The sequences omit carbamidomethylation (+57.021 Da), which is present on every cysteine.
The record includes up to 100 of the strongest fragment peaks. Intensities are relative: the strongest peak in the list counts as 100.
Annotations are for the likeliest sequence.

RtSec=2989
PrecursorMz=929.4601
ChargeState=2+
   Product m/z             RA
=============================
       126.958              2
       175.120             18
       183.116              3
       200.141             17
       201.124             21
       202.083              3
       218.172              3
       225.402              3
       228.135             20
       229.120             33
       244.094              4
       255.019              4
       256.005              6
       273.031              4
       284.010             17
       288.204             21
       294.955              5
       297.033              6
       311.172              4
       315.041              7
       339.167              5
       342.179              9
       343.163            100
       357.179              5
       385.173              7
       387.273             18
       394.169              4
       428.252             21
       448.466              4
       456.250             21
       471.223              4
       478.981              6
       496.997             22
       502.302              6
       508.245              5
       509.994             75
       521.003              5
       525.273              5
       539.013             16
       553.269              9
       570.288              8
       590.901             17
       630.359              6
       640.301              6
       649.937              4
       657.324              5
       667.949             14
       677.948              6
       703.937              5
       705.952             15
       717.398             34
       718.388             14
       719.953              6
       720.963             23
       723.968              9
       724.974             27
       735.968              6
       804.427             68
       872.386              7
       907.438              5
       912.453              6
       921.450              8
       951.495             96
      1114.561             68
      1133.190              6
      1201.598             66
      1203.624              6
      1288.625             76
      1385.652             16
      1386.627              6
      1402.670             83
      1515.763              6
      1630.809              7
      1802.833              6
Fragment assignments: 175.120 is y1, 288.204 is y2, 387.273 is y3, 502.302 is y4, 630.359 is y5, 717.398 is y6, 804.427 is y7, 951.495 is y8, 1114.561 is y9, 1201.598 is y10, 1288.625 is y11, 1402.670 is y12, 1515.763 is y13, 229.120 is b2, 343.163 is b3, 456.250 is b4, 570.288 is b5, 657.324 is b6, 1385.652 is y12-NH3, 553.269 is b5-NH3, 640.301 is b6-NH3, 201.124 is a2, 428.252 is a4, 200.141 is int NL-CO, 202.083 is int NS, 228.135 is int NL, 244.094 is int EN, 339.167 is int ENL-H2O, 342.179 is int NLN, 357.179 is int ENL, 471.223 is int ENLN
Best match: VENLNSSYFSSQDVLR
Probability: 99%
Not ruled out: none close
Formula: C80H124N22O29
Precursor mass error: +8.2 ppm
Intensity explained: 68%
Bonds covered: 14 of 15
Organism: Homo sapiens

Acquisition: Sample origin: Homo sapiens. MS2 fragmentation method: HCD.